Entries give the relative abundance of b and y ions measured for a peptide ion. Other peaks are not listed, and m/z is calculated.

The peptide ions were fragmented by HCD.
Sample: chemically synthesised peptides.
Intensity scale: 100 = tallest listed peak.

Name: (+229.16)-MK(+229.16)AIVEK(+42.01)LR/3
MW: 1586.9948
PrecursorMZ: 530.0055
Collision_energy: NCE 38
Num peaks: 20
175.119 83 y1
288.203 8 y2
359.738 26 b2++
361.211 18 b1
395.257 45 b3++
451.799 74 b4++
458.309 34 y3
501.333 55 b5++
565.854 100 b6++
587.351 21 y4
614.403 39 y8++
650.907 87 b7++
686.420 40 y5
707.449 31 b8++
789.506 3 b3
799.504 15 y6
870.541 23 y7
902.590 3 b4
1001.658 2 b5
1130.701 5 b6

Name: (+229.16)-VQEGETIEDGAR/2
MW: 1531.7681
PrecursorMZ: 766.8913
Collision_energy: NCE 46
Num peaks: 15
175.119 57 y1
246.156 3 y2
303.178 100 y3
329.239 30 b1
418.204 10 y4
457.297 19 b2
547.247 3 y5
586.340 11 b3
643.361 10 b4
660.331 2 y6
761.379 4 y7
772.404 17 b5
873.452 9 b6
947.443 4 y9
1076.485 1 y10

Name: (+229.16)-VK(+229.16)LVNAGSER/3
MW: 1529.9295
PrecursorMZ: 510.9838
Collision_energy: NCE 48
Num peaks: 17
175.119 100 y1
304.162 3 y2
329.239 22 b1
343.752 30 b2++
391.194 5 y3
400.294 30 b3++
448.215 6 y4
449.828 21 b4++
506.850 29 b5++
519.252 8 y5
542.368 8 b6++
570.879 12 b7++
601.856 6 y9++
633.295 15 y6
686.497 4 b2
732.363 10 y7
845.448 10 y8

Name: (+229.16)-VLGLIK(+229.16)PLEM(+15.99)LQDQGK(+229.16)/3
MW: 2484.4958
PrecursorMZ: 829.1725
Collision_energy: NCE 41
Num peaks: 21
329.239 100 b1
376.276 28 y1
433.297 47 y2
442.323 44 b2
499.344 70 b3
541.889 72 b6++
561.356 81 y3
590.415 6 b7++
612.428 85 b4
646.957 24 b8++
676.383 39 y4
711.478 49 b9++
725.512 49 b5
784.996 2 b10++
804.441 24 y5
917.525 17 y6
963.081 2 b13++
1082.770 14 b6
1292.907 1 b8
1403.740 2 y10
1421.950 2 b9

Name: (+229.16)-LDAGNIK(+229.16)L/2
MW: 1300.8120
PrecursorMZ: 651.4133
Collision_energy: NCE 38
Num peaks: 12
343.254 39 b1
458.281 100 b2
489.360 43 y2
529.318 20 b3
585.866 53 b7++
602.444 15 y3
700.383 37 b5
716.487 8 y4
773.508 21 y5
813.467 27 b6
844.545 57 y6
959.572 37 y7

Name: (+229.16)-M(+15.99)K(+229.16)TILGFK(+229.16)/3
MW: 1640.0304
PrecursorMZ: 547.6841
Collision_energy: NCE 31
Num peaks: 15
347.228 3 y4++
367.735 9 b2++
376.276 25 y1
377.206 8 b1
418.259 33 b3++
474.801 84 b4++
523.344 17 y2
531.343 61 b5++
559.854 10 b6++
580.366 98 y3
632.923 40 y7++
693.450 100 y4
806.534 25 y5
907.581 15 y6
1265.769 5 b7

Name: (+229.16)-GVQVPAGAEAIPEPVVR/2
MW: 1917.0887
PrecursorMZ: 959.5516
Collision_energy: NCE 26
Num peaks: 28
175.119 12 y1
274.187 2 y2
287.192 5 b1
386.260 18 b2
470.309 36 y4
514.319 42 b3
613.387 100 b4
653.362 3 y13++
696.404 29 y6
710.440 2 b5
781.477 5 b6
809.488 4 y7
838.498 3 b7
880.525 12 y8
909.536 5 b8
1009.568 4 y9
1038.578 11 b9
1080.605 3 y10
1109.615 8 b10
1137.626 6 y11
1208.663 3 y12
1222.699 27 b11
1305.716 89 y13
1404.785 10 y14
1448.795 15 b13
1532.843 8 y15
1631.911 1 y16
1644.916 1 b15

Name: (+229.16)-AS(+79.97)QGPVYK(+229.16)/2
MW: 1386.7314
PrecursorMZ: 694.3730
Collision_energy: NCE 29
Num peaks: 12
301.207 94 b1
376.276 94 y1
468.206 60 b2
539.339 66 y2
596.264 19 b3
653.286 63 b4
735.460 96 y4
792.482 100 y5
849.407 23 b6
920.540 67 y6
1012.470 14 b7
1087.539 5 y7

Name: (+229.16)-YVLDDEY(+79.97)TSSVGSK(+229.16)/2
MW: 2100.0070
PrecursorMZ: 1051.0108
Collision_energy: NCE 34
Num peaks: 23
376.276 46 y1
393.234 97 b1
463.308 22 y2
492.302 89 b2
520.329 97 y3
605.386 50 b3
619.398 24 y4
706.430 23 y5
720.413 100 b4
793.462 25 y6
835.440 70 b5
894.509 21 y7
964.482 20 b6
1137.539 9 y8
1207.512 8 b7
1266.582 13 y9
1308.560 2 b8
1381.609 21 y10
1496.635 6 y11
1581.692 3 b11
1609.720 8 y12
1638.714 2 b12
1708.788 4 y13

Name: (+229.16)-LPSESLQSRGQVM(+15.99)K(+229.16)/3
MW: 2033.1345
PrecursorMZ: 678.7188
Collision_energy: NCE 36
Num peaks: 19
343.254 100 b1
376.276 13 y1
440.307 1 b2
523.311 5 y2
527.339 3 b3
614.348 10 b9++
622.380 4 y3
642.859 1 b10++
656.382 10 b4
689.887 5 y10++
706.888 4 b11++
756.423 3 b12++
797.925 5 y12++
807.460 10 y5
829.940 3 b13++
846.451 39 y13++
856.498 9 b6
984.556 5 b7
1071.588 3 b8

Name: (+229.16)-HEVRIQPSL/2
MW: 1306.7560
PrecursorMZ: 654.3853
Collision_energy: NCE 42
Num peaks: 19
110.071 19 imm H
132.102 5 y1
219.134 49 y2
316.187 67 y3
367.229 72 b1
376.224 77 b4++
432.766 19 b5++
444.245 3 y4
496.272 100 b2
496.796 39 b6++
545.322 7 b7++
588.838 13 b8++
595.340 45 b3
713.430 12 y6
751.441 9 b4
812.499 72 y7
864.525 11 b5
941.541 39 y8
992.584 9 b6

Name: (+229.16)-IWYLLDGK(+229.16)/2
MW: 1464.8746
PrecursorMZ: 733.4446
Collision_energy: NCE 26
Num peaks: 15
343.254 55 b1
376.276 3 y1
433.297 100 y2
529.334 22 b2
548.324 21 y3
562.321 1 y7++
661.408 25 y4
692.397 22 b3
774.492 22 y5
805.481 21 b4
918.565 15 b5
937.556 22 y6
1033.592 66 b6
1090.613 2 b7
1123.635 45 y7

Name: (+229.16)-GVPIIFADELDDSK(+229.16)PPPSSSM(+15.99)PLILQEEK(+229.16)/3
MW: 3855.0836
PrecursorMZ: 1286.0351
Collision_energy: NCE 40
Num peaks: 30
287.192 57 b1
376.276 30 y1
386.260 100 b2
483.313 11 b3
505.318 19 y2
596.397 40 b4
634.361 19 y3
709.481 34 b5
760.416 2 y11++
762.419 24 y4
856.549 15 b6
875.504 33 y5
900.984 5 y14++
927.586 9 b7
949.511 3 y15++
980.046 21 b14++
988.588 14 y6
1028.572 6 b15++
1042.613 20 b8
1101.672 3 y7
1171.656 10 b9
1198.724 32 y8
1284.740 4 b10
1286.683 10 y19++
1399.767 8 b11
1514.794 12 b12
1601.826 4 b13
1800.961 2 y14
1898.014 2 y15
1959.084 4 b14